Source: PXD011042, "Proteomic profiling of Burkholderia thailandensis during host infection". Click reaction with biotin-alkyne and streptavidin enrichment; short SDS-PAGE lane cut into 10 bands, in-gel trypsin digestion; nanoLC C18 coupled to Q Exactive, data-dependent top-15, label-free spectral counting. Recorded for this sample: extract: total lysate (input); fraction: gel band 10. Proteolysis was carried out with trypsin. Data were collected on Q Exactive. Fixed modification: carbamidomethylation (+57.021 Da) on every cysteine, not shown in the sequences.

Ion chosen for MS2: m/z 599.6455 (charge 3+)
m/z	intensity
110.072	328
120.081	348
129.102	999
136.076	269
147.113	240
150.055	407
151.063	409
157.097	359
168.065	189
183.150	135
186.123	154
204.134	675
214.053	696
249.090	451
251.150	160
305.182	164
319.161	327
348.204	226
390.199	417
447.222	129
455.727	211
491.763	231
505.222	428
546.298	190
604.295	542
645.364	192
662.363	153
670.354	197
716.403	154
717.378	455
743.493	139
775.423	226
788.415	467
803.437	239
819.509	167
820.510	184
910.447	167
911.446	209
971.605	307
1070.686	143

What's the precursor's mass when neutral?
It is 1795.915 Da, since (m/z − 1.00728) × 3 gives that value.

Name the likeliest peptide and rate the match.
TM(ox)PLHISNVALVDAN(deam)GK, probability 0.99

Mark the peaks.
110.072  Imm-H
129.102  y1-H2O
147.113  y1
186.123  y2-H2O
204.134  y2
249.090  b2
319.161  y3
348.204  internal-PLH
390.199  y4
455.727  b8++
505.222  y5
604.295  y6
662.363  internal-PLHISN
717.378  y7
788.415  y8
910.447  b8

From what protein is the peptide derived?
Large ribosomal subunit protein uL24 (rplX, Q2SU38, Burkholderia thailandensis), residues 60 to 76.

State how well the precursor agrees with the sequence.
With a calculated m/z of 599.6452, the error comes to +0.5 ppm.

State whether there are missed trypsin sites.
The peptide contains none.